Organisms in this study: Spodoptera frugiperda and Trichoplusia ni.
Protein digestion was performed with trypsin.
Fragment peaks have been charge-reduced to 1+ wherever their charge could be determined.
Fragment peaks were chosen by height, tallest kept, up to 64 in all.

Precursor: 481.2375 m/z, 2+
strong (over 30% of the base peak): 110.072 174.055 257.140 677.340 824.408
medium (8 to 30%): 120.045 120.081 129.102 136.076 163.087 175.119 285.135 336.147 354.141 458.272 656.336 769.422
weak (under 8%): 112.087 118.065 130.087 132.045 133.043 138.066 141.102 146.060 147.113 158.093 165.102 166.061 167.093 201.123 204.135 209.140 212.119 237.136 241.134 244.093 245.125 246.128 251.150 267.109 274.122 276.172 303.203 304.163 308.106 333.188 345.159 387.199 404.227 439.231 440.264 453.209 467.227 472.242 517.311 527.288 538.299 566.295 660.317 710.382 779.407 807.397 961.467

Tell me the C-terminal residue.
Residue: arginine (R).

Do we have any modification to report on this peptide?
Reportable modification: yes; carbamidomethylation on C3.

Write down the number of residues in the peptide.
A total of 8 residues.

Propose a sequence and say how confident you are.
HFC[Carbamidomethyl]IAASR, probability 0.99

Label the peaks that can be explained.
{"imm(H)": 110.072, "y6": 677.340, "y7": 824.408, "a2": 257.140, "b2": 285.135, "y1": 175.119, "imm(F)": 120.081, "y5": 517.311, "prec": 961.467, "y4": 404.227, "FC[Carbamidomethyl] internal": 308.106, "y1-NH3": 158.093, "C[Carbamidomethyl]IA internal": 345.159, "y2-NH3": 245.125, "C[Carbamidomethyl]I-CO internal": 246.128, "C[Carbamidomethyl]I internal": 274.122, "imm(C(cam))": 133.043, "y3": 333.188, "y6-NH3": 660.317, "y4-NH3": 387.199, "imm(R-NH3)": 112.087}

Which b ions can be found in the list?
b2.

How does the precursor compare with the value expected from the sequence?
The error is +0.5 ppm relative to the theoretical m/z of 481.2373.